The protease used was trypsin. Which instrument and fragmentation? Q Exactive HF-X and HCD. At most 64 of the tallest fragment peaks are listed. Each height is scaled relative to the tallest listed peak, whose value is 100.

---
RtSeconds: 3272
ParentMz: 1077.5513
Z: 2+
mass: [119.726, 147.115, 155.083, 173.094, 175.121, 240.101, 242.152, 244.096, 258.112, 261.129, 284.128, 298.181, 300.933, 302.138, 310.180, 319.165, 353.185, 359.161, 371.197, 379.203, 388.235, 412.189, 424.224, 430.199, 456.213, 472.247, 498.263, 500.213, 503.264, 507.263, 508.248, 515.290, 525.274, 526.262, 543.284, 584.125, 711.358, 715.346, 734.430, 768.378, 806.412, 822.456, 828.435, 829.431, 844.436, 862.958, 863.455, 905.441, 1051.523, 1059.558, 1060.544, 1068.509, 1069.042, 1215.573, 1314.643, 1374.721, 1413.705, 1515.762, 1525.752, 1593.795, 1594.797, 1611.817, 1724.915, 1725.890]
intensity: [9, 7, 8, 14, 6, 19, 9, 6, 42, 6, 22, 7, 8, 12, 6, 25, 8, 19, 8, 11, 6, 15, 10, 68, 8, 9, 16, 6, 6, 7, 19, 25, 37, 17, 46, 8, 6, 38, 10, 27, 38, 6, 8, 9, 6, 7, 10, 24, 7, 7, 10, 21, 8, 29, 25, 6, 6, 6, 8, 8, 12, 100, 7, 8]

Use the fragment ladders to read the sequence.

A precursor at m/z 1077.5513 with charge 2+ means a neutral mass of 2153.088 Da.

y series, read from the C-terminus, beginning at water plus a proton (19.018):
y1 147.115: +128.097 = K
y2 310.180: +163.065 = Y
y3 424.224: +114.044 = N
y4 525.274: +101.050 = T
y5 711.358: +186.084 = W
y6 768.378: +57.020 = G
y7 905.441: +137.063 = H
y8 1068.509: +163.068 = Y
y9 1215.573: +147.064 = F
y10 1314.643: +99.070 = V
y11 1413.705: +99.062 = V
y13 1611.817: +198.112 = a gap, perhaps P + T
y14 1724.915: +113.098 = L/I
Gap between the last y ion and the whole peptide (MH+): 429.18 = a stretch that the mass alone does not identify

b-ion ladder, read starting at the N-terminus, from a single proton (1.007):
b2 173.094: +172.087 = a gap, perhaps A + T
b3 302.138: +129.044 = E
b4 430.199: +128.061 = Q
b5 543.284: +113.085 = L/I

Partial sequence: [gap 172.087]EQL[gap 198.112]VVFYHGWTNYK. L stands for leucine or isoleucine, which have the same mass.

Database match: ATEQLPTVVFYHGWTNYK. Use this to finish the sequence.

- AT: calculated 172.085, observed 172.087
- PT: calculated 198.100, observed 198.112
The peptide's calculated mass is 2153.058 Da.

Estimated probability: 99%
Peaks accounted for: {"y1": 147.115, "b2-H2O": 155.083, "b2": 173.094, "int EQ-H2O": 240.101, "int QL": 242.152, "int EQ": 258.112, "b3-H2O": 284.128, "int PTV": 298.181, "b3": 302.138, "y2": 310.180, "int EQL-H2O": 353.185, "int TEQ": 359.161, "int EQL": 371.197, "b4-H2O": 412.189, "y3": 424.224, "b4": 430.199, "int TEQL": 472.247, "y4-H2O": 507.263, "y4-NH3": 508.248, "a5": 515.290, "y4": 525.274, "b5-NH3": 526.262, "b5": 543.284, "y5": 711.358, "y6": 768.378, "y13(2+)": 806.412, "y14(2+)": 862.958, "y14(2+) isotope": 863.455, "y7": 905.441, "y8": 1068.509, "prec-NH3(2+)": 1069.042, "y9": 1215.573, "y10": 1314.643, "y11": 1413.705, "y13-H2O": 1593.795, "y13-NH3": 1594.797, "y13": 1611.817, "y14": 1724.915}
Further peaks fit a co-eluting peptide: NEANAEGYESFIIPDDVGGR, 2+, precursor 1077.01. Ions: y1 175.121, b2 244.096, y4 388.235, b5 500.213, y5 503.264, y7 715.346, y8 828.435